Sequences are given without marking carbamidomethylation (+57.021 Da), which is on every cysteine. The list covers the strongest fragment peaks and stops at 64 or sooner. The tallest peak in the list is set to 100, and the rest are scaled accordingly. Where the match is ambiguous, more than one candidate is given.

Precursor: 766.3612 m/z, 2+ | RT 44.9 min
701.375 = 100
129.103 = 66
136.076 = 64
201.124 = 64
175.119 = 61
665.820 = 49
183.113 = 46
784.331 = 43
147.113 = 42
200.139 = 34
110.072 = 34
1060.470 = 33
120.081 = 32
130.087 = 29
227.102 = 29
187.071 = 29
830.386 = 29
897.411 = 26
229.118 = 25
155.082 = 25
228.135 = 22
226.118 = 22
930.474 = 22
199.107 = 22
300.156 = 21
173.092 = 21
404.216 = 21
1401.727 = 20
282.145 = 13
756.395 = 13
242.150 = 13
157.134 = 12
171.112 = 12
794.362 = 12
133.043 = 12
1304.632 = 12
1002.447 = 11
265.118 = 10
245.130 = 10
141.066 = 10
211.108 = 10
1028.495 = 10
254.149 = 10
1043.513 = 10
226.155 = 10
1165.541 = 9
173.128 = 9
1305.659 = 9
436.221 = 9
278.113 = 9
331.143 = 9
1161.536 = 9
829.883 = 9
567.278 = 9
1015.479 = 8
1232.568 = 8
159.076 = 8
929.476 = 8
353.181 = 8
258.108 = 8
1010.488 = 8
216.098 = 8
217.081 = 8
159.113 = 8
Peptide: EVAATYIGCYGAEK 99%
PTMs: only the fixed ones
Calculated mass: 1530.7024 Da
Error: +3.5 ppm
Bonds covered: 9 of 13
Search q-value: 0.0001
From protein: Uncharacterized protein (PANT1444_LOCUS18593, A0A7S0HZF2)
Protein positions: 39-52
Precursor neutral mass: 1530.708 Da
Stretches of unproven order: E1-V2, G8-C9, G11-E13
Fragment ions: 147.113 -> y1 | 404.216 -> y4 | 567.278 -> y5 | 784.331 -> y7 | 897.411 -> y8 | 1060.470 -> y9 | 1161.536 -> y10 | 1232.568 -> y11 | 229.118 -> b2 | 300.156 -> b3 | 129.103 -> y1-H2O | 130.087 -> y1-NH3 | 211.108 -> b2-H2O | 282.145 -> b3-H2O | 353.181 -> b4-H2O | 201.124 -> a2 | 242.150 -> internal-VAA | 258.108 -> internal-GAE | 331.143 -> internal-IGC | 133.043 -> Imm-C(cam) | 136.076 -> Imm-Y

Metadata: Origin (species): Phaeocystis antarctica. Digestion: trypsin. What were the spectra measured on? Q Exactive.